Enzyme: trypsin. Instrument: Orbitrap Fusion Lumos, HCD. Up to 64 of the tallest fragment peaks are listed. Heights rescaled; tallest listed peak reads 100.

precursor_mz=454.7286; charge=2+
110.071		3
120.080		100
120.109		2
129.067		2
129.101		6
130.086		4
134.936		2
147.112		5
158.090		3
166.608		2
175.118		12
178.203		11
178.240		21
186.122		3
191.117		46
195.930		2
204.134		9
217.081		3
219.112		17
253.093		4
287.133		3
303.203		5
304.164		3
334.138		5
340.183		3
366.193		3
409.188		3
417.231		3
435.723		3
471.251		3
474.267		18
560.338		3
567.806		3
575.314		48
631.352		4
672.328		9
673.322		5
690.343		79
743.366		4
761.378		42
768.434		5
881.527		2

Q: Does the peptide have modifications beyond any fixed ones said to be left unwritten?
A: The answer is no.

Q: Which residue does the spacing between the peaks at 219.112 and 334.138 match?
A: With a residue mass of 115.027, aspartate (D) matches the gap of 115.026.

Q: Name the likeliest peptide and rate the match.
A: FADTGLER
Conf.: confident, 99%

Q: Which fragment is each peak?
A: 175.118 = y1, 304.164 = y2, 474.267 = y4, 575.314 = y5, 690.343 = y6, 761.378 = y7, 219.112 = b2, 334.138 = b3, 158.090 = y1-NH3, 287.133 = y2-NH3, 672.328 = y6-H2O, 673.322 = y6-NH3, 743.366 = y7-H2O, 191.117 = a2, 217.081 = int. DT, 120.080 = immonium F